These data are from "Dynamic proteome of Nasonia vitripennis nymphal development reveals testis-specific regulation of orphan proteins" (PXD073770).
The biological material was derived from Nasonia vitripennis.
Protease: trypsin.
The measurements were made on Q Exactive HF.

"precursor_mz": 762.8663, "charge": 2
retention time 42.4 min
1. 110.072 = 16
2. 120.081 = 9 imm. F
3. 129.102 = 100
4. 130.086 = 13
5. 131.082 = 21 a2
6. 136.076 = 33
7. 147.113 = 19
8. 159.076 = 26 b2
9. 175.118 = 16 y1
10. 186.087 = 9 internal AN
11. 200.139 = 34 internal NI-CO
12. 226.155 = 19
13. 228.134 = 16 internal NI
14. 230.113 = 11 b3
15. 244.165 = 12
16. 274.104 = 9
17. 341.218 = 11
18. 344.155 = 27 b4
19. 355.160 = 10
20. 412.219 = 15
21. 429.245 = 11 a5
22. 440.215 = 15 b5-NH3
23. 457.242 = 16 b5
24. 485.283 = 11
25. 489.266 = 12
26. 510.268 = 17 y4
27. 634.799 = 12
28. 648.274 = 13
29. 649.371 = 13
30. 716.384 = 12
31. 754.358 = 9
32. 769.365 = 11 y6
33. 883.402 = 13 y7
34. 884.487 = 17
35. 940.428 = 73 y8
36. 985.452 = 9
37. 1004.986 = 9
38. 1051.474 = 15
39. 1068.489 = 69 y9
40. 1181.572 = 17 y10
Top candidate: TGANIQGNC[+57.0215]VSFTR (very strong)
Modifications: carbamidomethylation on C9; Elemental formula: C62H101N21O22S; Precursor mass error: +1.9 ppm; Residues the ladder does not order: T1-G2, C9-V10, S11-T13